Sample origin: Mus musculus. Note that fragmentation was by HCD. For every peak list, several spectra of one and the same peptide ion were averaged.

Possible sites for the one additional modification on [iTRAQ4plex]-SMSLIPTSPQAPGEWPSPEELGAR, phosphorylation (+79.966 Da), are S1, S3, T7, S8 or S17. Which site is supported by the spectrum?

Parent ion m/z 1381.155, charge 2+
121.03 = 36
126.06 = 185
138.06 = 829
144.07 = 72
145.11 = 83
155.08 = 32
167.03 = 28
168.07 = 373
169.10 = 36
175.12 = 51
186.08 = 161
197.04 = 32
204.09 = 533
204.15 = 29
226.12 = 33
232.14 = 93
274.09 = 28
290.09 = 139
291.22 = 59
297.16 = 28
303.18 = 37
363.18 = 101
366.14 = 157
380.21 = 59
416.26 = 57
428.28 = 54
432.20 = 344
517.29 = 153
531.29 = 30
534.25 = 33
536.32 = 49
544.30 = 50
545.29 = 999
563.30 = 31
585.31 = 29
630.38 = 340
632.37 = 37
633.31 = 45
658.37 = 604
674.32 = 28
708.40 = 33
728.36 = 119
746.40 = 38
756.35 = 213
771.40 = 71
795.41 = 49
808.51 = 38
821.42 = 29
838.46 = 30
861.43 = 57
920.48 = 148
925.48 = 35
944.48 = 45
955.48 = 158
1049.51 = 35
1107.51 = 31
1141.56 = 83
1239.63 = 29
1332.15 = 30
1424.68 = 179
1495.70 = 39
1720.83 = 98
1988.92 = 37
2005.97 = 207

S3 carries the modification: [iTRAQ4plex]-SMS[Phospho]LIPTSPQAPGEWPSPEELGAR. Ion(s) b1 at 232.14 and b2 at 363.18: match for S3, no match for S1. Ion(s) b5 at 756.35 and y19 at 2005.97: match for S3, no match for T7. What is seen for b5 at 756.35 and y19 at 2005.97 fits S3 and does not fit S8.

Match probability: 0.99
Assigned peaks:
ion	m/z
b5-98	658.37
b3-98	432.20
b5	756.35
y19	2005.97
y13	1424.68
y9	955.48
a5	728.36
b2	363.18
y16	1720.83
b1	232.14
y10	1141.56
intact tag	145.11
y7	771.40
y4	416.26
y1	175.12
y14	1495.70
y19-17	1988.92
y3	303.18
int. AP	169.10
int. PQ	226.12
int. PG	155.08
parent-98^2	1332.15
b11-98	1239.63
a1	204.15
int. PQA	297.16